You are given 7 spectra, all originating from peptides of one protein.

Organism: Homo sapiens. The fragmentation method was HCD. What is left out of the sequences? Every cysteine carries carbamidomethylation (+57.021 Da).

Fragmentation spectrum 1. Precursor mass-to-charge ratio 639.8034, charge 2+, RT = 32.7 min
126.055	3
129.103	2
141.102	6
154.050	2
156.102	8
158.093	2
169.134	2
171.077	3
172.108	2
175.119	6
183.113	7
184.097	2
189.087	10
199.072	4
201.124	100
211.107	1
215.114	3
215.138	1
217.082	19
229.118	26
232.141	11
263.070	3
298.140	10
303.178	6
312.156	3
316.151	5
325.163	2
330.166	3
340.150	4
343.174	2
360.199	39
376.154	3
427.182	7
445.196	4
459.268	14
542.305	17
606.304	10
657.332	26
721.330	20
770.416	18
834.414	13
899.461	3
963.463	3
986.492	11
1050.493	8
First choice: DISELDM[+15.9949]VGAGR
Chance of being right: 99%
Alternative assignments: none close
Fragment annotation: 158.093 -> y1-NH3, 175.119 -> y1, 189.087 -> int SE-CO, 199.072 -> int SE-H2O, 201.124 -> a2, 211.107 -> b2-H2O, 215.114 -> y2-NH3, 217.082 -> int SE, 229.118 -> b2, 232.141 -> y2, 263.070 -> int DM[+15.9949], 298.140 -> b3-H2O, 303.178 -> y3, 312.156 -> int ISE-H2O, 316.151 -> b3, 330.166 -> int ISE, 343.174 -> y4-NH3, 360.199 -> y4, 376.154 -> int LDM[+15.9949], 427.182 -> b4-H2O, 445.196 -> b4, 459.268 -> y5, 542.305 -> y6-CH4SO, 606.304 -> y6, 657.332 -> y7-CH4SO, 721.330 -> y7, 770.416 -> y8-CH4SO, 834.414 -> y8, 899.461 -> y9-CH4SO, 963.463 -> y9, 986.492 -> y10-CH4SO, 1050.493 -> y10

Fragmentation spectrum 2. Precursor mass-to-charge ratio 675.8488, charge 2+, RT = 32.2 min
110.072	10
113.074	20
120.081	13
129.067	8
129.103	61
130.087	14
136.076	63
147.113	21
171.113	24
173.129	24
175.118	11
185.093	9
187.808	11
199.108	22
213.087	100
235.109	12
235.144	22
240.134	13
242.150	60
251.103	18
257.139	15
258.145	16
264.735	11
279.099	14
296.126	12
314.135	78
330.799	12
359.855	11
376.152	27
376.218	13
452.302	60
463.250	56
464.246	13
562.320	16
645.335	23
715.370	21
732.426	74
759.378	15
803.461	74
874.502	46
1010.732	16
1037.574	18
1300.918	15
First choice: TPDYAAGLVSTQK
Chance of being right: 99%
Alternative assignments: none close
Fragment annotation: 129.067 -> int AG, 129.103 -> y1-H2O, 130.087 -> y1-NH3, 136.076 -> immonium Y, 147.113 -> y1, 171.113 -> a2, 185.093 -> int PD-CO, 199.108 -> b2, 213.087 -> int PD, 235.109 -> int YA, 242.150 -> int AGL, 251.103 -> int DY-CO, 258.145 -> y2-NH3, 279.099 -> int DY, 296.126 -> b3-H2O, 314.135 -> b3, 376.152 -> int PDY, 376.218 -> y3, 463.250 -> y4, 562.320 -> y5, 732.426 -> y7, 803.461 -> y8, 874.502 -> y9, 1037.574 -> y10

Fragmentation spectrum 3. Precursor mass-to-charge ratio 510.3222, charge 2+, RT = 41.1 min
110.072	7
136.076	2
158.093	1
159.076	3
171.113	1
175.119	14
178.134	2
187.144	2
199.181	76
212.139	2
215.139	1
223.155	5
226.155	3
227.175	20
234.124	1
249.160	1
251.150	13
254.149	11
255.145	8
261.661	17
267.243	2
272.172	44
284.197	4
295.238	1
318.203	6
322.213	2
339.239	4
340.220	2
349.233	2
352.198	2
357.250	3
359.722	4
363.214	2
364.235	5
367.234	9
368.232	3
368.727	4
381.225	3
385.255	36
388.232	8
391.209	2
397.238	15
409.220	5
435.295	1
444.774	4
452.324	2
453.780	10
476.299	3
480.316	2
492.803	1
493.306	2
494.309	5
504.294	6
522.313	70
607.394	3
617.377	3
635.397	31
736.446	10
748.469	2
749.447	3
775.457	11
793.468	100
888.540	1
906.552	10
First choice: LLGTLHLPR
Chance of being right: 99%
Alternative assignments: none close
Fragment annotation: 110.072 -> immonium H, 158.093 -> y1-NH3, 159.076 -> int GT, 171.113 -> int LG, 175.119 -> y1, 187.144 -> int TL-CO, 199.181 -> a2, 215.139 -> int TL, 223.155 -> int LH-CO, 227.175 -> b2, 251.150 -> int LH, 255.145 -> y2-NH3, 261.661 -> y4 2+, 272.172 -> y2, 284.197 -> b3, 352.198 -> int TLH, 359.722 -> y6-H2O 2+, 364.235 -> int LHL, 367.234 -> b4-H2O, 368.232 -> y3-NH3, 368.727 -> y6 2+, 385.255 -> y3, 388.232 -> y7-H2O 2+, 397.238 -> y7 2+, 409.220 -> int GTLH, 444.774 -> y8-H2O 2+, 453.780 -> y8 2+, 480.316 -> b5-H2O, 522.313 -> y4, 617.377 -> b6-H2O, 736.446 -> y6, 748.469 -> b7, 775.457 -> y7-H2O, 793.468 -> y7, 888.540 -> y8-H2O, 906.552 -> y8

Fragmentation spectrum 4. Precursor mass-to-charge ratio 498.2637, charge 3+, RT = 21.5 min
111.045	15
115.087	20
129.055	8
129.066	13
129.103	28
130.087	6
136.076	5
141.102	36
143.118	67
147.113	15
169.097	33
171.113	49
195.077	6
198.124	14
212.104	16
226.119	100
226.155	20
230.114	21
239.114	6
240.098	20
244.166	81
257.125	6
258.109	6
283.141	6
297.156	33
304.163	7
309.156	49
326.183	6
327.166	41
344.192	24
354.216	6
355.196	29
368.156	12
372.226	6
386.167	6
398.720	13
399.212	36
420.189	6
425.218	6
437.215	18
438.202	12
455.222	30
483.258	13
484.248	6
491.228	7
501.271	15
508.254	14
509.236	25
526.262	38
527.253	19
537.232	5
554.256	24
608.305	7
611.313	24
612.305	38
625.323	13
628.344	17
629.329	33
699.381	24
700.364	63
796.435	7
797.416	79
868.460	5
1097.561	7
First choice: VAPQTQAPAQQ[+0.9840]QPK
Chance of being right: 95%
Alternative assignments: none close
Fragment annotation: 129.103 -> y1-H2O, 130.087 -> y1-NH3, 143.118 -> a2, 147.113 -> y1, 171.113 -> b2, 226.155 -> y2-H2O, 244.166 -> y2, 297.156 -> int APQ, 309.156 -> int PQT-H2O, 327.166 -> int PQT, 354.216 -> y3-H2O, 355.196 -> y3-NH3, 372.226 -> y3, 386.167 -> int QQ[+0.9840]Q, 399.212 -> y7 2+, 455.222 -> int PQTQ, 483.258 -> y4-H2O, 501.271 -> y4, 526.262 -> int PQTQA, 554.256 -> int PAQQ[+0.9840]Q, 608.305 -> b6-NH3, 612.305 -> y5-NH3, 629.329 -> y5, 700.364 -> y6, 797.416 -> y7, 868.460 -> y8, 1097.561 -> y10

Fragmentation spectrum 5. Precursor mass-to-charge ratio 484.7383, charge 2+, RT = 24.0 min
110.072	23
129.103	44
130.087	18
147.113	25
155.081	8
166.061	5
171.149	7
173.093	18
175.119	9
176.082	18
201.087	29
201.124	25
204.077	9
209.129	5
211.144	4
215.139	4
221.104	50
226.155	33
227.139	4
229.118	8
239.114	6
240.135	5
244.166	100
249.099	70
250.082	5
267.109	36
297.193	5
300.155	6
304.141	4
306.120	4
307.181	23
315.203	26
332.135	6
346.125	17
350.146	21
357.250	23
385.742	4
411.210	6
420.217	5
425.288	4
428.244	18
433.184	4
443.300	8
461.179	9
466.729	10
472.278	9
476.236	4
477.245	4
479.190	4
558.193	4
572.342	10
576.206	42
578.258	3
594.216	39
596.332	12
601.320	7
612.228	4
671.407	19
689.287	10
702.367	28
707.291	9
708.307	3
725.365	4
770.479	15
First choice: EHTEDLPK
Chance of being right: 99%
Alternative assignments: none close
Fragment annotation: 110.072 -> immonium H, 129.103 -> y1-H2O, 130.087 -> y1-NH3, 147.113 -> y1, 201.124 -> int DL-CO, 211.144 -> int LP, 226.155 -> y2-H2O, 227.139 -> y2-NH3, 229.118 -> int DL, 239.114 -> a2, 244.166 -> y2, 267.109 -> b2, 346.125 -> int TED, 350.146 -> b3-H2O, 357.250 -> y3, 411.210 -> y7-H2O 2+, 420.217 -> y7 2+, 472.278 -> y4, 479.190 -> b4-H2O, 594.216 -> b5-H2O, 601.320 -> y5, 612.228 -> b5, 702.367 -> y6

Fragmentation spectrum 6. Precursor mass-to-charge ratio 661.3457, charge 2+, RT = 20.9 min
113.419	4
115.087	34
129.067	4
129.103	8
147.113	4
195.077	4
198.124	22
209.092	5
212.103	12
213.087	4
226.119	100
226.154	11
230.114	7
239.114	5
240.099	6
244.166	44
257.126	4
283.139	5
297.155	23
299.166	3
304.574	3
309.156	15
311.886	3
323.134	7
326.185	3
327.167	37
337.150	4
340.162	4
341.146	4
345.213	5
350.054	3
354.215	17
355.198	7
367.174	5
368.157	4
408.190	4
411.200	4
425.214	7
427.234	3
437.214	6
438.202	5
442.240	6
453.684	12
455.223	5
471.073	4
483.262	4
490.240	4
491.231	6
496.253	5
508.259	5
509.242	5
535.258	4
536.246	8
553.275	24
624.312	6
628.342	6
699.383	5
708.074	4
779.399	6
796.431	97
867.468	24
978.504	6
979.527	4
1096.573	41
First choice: PQTQAPAQQQPK
Chance of being right: 99%
Alternative assignments: none close
Fragment annotation: 129.103 -> y1-H2O, 147.113 -> y1, 198.124 -> a2, 209.092 -> b2-NH3, 212.103 -> int QT-H2O, 226.119 -> b2, 226.154 -> y2-H2O, 230.114 -> int QT, 244.166 -> y2, 257.126 -> int QQ, 297.155 -> int QAP, 309.156 -> b3-H2O, 327.167 -> b3, 354.215 -> y3-H2O, 355.198 -> y3-NH3, 425.214 -> int PAQQ, 437.214 -> b4-H2O, 438.202 -> b4-NH3, 455.223 -> b4, 483.262 -> y4-NH3, 509.242 -> b5-NH3, 553.275 -> int PAQQQ, 628.342 -> y5, 699.383 -> y6, 779.399 -> y7-NH3, 796.431 -> y7, 867.468 -> y8, 978.504 -> y9-NH3, 1096.573 -> y10

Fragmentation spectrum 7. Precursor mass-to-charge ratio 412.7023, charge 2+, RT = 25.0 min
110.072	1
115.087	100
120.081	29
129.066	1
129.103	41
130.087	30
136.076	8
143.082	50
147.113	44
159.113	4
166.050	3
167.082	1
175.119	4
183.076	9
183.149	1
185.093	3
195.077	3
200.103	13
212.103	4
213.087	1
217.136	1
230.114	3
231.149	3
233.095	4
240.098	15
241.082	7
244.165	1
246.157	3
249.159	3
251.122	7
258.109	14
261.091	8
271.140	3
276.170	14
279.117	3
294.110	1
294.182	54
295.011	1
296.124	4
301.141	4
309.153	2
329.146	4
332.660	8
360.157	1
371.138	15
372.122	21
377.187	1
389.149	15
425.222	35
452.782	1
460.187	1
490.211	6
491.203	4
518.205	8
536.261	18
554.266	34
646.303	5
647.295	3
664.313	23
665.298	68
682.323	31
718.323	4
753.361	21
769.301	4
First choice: AAQEMFK
Chance of being right: 99%
Alternative assignments: none close
Fragment annotation: 115.087 -> a2, 120.081 -> immonium F, 129.103 -> y1-H2O, 130.087 -> y1-NH3, 143.082 -> b2, 147.113 -> y1, 200.103 -> int AQ, 230.114 -> int QE-CO, 233.095 -> int EM-CO, 240.098 -> int QE-H2O, 251.122 -> int MF-CO, 258.109 -> int QE, 261.091 -> int EM, 271.140 -> b3, 276.170 -> y2-H2O, 279.117 -> int MF, 294.182 -> y2, 329.146 -> int AQE, 332.660 -> y5-H2O 2+, 371.138 -> int QEM-H2O, 377.187 -> y6 2+, 389.149 -> int QEM, 425.222 -> y3, 460.187 -> int AQEM, 554.266 -> y4, 664.313 -> y5-H2O, 665.298 -> y5-NH3, 682.323 -> y5, 753.361 -> y6

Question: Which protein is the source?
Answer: Negative elongation factor A (NELFA, Q9H3P2).

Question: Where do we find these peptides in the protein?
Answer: LLGTLHLPR (57-65), DISELDMVGAGR (258-269), TPDYAAGLVSTQK (297-309), VAPQTQAPAQQQPK (415-428), PQTQAPAQQQPK (417-428), AAQEMFK (440-446), EHTEDLPK (484-491).

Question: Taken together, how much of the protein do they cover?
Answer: Residue count: 63 covered of 528 total (12%).